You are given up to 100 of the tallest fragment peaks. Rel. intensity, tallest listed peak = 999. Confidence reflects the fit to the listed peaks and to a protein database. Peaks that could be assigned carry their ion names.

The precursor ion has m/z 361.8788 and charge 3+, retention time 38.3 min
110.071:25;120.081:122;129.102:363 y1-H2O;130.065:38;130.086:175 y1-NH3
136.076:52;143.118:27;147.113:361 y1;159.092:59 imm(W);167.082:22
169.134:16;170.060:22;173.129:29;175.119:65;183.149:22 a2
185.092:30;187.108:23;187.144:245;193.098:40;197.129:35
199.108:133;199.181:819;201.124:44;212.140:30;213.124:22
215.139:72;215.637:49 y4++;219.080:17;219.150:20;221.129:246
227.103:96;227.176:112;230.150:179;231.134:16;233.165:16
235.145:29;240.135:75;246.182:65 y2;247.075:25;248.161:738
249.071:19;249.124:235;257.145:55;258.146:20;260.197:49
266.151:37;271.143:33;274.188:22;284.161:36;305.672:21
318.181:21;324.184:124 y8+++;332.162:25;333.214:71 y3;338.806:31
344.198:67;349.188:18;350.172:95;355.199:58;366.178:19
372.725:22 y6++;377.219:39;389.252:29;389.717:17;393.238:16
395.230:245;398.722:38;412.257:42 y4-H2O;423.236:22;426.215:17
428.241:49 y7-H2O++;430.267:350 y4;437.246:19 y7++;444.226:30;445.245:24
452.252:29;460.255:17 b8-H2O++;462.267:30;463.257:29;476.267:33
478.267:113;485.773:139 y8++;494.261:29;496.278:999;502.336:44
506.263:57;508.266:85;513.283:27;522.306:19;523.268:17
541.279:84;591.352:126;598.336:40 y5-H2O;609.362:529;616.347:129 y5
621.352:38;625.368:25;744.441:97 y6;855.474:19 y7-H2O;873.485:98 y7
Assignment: LPEKWPSVK
Match probability: 99%
Modifications: none; Molecular formula: C52H82N12O13; Error: +2.0 ppm; Cleavages seen: 8 of 8; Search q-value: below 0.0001; Precursor neutral mass: 1082.615 Da

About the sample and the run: Taxonomy: Cricetulus griseus. Experimental condition: strain: CHO-K1GS (non-antibody producing); material: cell pellet; medium: CD FortiCHO with 4 mM L-glutamine; treatment: cycloheximide before harvest; dose: 100 µg/ml for 5 min; time: 96 h (exponential phase). Cleavage enzyme: trypsin. Recorded with HCD fragmentation (instrument: Orbitrap Eclipse).